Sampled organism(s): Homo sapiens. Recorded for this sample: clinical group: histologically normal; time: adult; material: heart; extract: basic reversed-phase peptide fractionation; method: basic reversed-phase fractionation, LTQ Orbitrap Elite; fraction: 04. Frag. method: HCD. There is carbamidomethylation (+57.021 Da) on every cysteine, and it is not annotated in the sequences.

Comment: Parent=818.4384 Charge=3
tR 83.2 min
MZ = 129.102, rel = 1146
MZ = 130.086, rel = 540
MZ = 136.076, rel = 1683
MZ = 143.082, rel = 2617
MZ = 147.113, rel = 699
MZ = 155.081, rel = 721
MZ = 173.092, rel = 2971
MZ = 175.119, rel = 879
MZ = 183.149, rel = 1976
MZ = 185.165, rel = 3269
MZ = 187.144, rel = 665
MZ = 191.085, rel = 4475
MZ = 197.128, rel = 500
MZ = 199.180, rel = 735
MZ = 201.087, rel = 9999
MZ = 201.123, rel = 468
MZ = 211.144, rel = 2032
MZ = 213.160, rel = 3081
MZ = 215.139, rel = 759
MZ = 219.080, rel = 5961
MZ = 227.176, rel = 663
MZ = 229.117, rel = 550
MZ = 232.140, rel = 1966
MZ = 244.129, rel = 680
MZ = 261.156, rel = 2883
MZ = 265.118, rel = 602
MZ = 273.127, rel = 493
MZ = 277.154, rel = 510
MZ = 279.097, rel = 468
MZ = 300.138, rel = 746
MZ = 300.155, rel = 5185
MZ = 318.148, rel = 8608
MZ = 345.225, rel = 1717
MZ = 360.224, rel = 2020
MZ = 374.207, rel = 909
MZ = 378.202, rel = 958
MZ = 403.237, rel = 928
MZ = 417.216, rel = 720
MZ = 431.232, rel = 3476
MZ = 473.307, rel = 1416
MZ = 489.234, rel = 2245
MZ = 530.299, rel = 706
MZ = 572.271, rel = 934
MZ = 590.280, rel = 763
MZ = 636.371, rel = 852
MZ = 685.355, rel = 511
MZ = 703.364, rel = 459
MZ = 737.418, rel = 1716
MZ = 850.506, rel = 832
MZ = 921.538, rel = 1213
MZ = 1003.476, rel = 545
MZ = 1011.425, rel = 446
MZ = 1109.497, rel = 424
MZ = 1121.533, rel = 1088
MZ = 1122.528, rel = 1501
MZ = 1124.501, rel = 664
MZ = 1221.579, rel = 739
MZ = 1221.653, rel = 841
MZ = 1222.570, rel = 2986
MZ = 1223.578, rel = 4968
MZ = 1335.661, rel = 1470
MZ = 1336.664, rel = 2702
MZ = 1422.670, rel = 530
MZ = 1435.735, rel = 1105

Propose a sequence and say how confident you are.
- SMVIVPLYDTLGNEAITYIVNK 99%

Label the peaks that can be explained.
b3 = 318.15, b2 = 219.08, a2 = 191.09, b4 = 431.23, y2 = 261.16, int PLYD = 489.23, y3 = 360.22, y6 = 737.42, immonium Y = 136.08, y4 = 473.31, y8 = 921.54, y1-H2O = 129.10, int ITY = 378.20, a4 = 403.24, int PLY = 374.21, y5 = 636.37, y11 = 1221.65, y7 = 850.51, int PLYDT = 590.28, b3-H2O = 300.14, b5 = 530.30, y1 = 147.11, y2-NH3 = 244.13, y1-NH3 = 130.09, int PLYDTL = 703.36

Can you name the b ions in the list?
b2, b3, b4 and b5.

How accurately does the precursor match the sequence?
With a calculated m/z of 818.4381, the error comes to +0.4 ppm.

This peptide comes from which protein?
Long-chain-fatty-acid--CoA ligase 1 (ACSL1, P33121), residues 171 to 192.